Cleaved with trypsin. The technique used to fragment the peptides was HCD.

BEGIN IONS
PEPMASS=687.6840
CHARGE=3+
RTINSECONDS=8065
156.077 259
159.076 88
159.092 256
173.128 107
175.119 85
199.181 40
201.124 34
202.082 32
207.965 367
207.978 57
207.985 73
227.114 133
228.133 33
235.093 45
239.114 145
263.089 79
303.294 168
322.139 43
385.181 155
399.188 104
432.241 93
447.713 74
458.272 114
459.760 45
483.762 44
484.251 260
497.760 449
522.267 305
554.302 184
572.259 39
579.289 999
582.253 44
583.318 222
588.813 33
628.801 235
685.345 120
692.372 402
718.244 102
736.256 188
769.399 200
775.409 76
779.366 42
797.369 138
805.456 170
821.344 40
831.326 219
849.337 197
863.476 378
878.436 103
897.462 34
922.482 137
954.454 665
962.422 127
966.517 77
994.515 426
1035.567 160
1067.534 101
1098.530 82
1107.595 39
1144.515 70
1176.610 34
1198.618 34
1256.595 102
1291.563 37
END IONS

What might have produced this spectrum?
LSTRPPPNMIC[+45.9877]LLGPSYR (confidence 99%)

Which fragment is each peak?
y5 (579.289), y8 (954.454), b9 2+ (497.760), b9 (994.515), y6 (692.372), b8 (863.476), y4 (522.267), b11 2+ (628.801), b10 2+ (554.302), y7 (805.456), b12 2+ (685.345), b4 (458.272), a2 (173.128), b11 (1256.595), y9 (1067.534), b8 2+ (432.241), y1 (175.119), internal IC[+45.9877] (263.089), a9 (966.517), internal IC[+45.9877]-CO (235.093), b10 (1107.595), b2 (201.124)

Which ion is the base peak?
The peak at m/z 579.289 comes from y5, that is, the last 5 residues (GPSYR), charge 1+.